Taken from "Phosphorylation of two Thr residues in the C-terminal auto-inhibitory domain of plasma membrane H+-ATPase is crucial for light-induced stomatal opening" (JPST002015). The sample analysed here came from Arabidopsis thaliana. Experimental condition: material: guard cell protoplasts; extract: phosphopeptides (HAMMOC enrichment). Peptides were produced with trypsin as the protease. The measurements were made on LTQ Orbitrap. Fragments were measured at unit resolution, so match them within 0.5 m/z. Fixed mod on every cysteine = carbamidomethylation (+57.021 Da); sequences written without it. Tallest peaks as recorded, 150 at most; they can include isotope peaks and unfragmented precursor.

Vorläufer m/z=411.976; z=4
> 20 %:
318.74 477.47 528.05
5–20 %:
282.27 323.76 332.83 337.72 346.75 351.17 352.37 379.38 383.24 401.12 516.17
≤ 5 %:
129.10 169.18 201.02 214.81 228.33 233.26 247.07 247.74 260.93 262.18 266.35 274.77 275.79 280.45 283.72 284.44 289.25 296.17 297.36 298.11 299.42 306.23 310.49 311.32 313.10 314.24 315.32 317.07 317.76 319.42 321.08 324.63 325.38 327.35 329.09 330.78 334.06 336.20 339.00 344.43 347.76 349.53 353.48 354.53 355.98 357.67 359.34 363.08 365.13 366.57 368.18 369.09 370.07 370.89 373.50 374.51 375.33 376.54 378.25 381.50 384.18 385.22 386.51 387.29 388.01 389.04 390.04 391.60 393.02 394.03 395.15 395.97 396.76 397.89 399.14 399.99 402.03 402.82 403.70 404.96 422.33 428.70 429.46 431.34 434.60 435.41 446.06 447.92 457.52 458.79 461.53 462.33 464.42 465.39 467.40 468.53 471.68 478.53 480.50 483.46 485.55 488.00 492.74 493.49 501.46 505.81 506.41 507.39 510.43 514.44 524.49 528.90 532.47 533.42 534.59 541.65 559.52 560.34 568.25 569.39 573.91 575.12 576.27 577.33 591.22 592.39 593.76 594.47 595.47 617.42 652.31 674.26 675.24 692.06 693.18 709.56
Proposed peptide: VKS(+79.97)PVTPVSERPIR (99%)
Calculated monoisotopic mass: 1643.8760 Da | Intensity explained: 52% | Backbone bonds with an ion: 4 of 13 | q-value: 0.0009
Explained peaks: [(296.17, "b5++"), (318.74, "y8+++"), (352.37, "y9+++"), (379.38, "y6++ or y10-H2O+++"), (428.70, "y7++"), (477.47, "y8++"), (516.17, "y13+++"), (528.05, "y9++"), (591.22, "b5"), (592.39, "b5 iso1"), (674.26, "b6-H2O"), (675.24, "b6-H2O iso1")]